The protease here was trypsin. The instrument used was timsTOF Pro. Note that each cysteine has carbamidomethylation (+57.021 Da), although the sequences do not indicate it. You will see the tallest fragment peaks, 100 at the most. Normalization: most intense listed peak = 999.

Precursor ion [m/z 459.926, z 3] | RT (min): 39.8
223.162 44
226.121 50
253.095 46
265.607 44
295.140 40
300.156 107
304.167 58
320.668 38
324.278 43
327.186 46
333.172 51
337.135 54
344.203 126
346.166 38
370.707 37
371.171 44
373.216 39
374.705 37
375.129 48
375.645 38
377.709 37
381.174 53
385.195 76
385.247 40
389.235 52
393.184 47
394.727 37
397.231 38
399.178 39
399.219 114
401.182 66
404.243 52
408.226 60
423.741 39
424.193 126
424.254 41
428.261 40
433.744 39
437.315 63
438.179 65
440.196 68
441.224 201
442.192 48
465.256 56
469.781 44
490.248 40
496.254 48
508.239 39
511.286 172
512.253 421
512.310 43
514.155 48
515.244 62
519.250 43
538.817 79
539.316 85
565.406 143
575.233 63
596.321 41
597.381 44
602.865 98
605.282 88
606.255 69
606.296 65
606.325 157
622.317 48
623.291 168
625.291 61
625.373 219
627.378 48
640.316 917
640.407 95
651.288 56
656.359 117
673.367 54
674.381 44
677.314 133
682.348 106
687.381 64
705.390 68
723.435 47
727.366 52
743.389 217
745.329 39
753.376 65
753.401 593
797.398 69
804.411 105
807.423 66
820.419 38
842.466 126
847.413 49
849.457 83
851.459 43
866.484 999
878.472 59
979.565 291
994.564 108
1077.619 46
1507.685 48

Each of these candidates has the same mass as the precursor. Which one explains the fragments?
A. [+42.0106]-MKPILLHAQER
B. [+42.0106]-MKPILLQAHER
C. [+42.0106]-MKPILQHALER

Choice B, [+42.0106]-MKPILLQAHER.

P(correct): 99%
Ion assignments:
  304.17 y2
  320.67 y5++
  424.19 y3-NH3
  433.74 y7++
  437.32 int. PILL
  441.22 y3
  512.25 y4
  538.82 y9++
  539.32 y9++ M+1
  597.38 a5
  602.87 y10++
  622.32 y5-H2O
  623.29 y5-NH3
  625.37 b5
  640.32 y5
  753.40 y6
  849.46 y7-NH3
  866.48 y7
  979.57 y8